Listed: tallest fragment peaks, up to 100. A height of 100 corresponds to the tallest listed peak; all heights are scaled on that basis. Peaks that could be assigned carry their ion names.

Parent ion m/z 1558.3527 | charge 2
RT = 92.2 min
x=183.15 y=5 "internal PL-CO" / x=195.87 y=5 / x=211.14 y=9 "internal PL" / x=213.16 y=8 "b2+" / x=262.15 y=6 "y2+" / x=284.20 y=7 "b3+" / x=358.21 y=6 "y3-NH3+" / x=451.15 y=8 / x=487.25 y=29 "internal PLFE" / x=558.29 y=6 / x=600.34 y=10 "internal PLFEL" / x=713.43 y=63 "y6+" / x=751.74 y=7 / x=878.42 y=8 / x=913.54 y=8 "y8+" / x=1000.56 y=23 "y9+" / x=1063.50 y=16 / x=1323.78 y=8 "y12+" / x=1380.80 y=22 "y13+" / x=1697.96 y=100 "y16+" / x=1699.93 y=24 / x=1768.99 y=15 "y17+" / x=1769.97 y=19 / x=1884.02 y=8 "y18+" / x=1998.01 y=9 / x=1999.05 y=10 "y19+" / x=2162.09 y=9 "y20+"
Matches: {"LVAAPLFELYDN(deam)APGYGPIISSLPQLLSR": 0.80, "LVAAPLFELYDNAPGYGPIISSLPQLLSR at M+1": 0.05}
The 1 Da shift has two readings: isotope or deamidation.
Source protein: Cleavage and polyadenylation specificity factor subunit 5 (NUDT21, O43809); Residues: 193-221

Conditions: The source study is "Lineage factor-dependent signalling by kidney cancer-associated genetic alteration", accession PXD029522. This one is from Homo sapiens. Experimental condition: material: cells; health: clear cell renal cell carcinoma; treatment: anti-PAX8 pull-down. Cleavage enzyme: trypsin. Precursors were fragmented using HCD; instrument: Q Exactive.